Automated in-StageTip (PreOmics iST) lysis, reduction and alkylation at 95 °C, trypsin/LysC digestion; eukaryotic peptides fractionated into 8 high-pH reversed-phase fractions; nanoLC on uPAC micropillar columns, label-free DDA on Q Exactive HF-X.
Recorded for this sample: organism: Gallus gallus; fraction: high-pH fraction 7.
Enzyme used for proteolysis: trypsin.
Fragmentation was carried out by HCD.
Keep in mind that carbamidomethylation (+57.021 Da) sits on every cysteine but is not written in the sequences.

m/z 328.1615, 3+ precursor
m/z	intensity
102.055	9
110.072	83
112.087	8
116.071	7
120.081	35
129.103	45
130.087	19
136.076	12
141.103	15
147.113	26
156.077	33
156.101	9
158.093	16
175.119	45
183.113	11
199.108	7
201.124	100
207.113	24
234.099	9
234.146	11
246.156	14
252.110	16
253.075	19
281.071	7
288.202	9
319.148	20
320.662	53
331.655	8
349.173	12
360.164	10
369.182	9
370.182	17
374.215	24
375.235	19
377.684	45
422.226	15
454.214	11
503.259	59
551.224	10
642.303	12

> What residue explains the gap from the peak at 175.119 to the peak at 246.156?
The step is 71.037; alanine (A) has residue mass 71.037 and matches it.

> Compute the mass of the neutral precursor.
981.463 Da, obtained as 3 × (m/z − 1.00728).

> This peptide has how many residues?
The peptide is 9 residues long.

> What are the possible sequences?
DLGGHEQAR
Posterior probability: 0.99

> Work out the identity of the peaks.
imm. E	102.055
imm. H	110.072
imm. R-NH3	112.087
y1-NH3	158.093
y1	175.119
a2	201.124
y2	246.156
internal-GGH	252.110
y5++	320.662
y6++	349.173
y3	374.215
y7++	377.684
y4	503.259

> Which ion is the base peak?
The peak at m/z 201.124 is the ion a2, which here means the first 2 residues (DL), charge 1+, minus CO.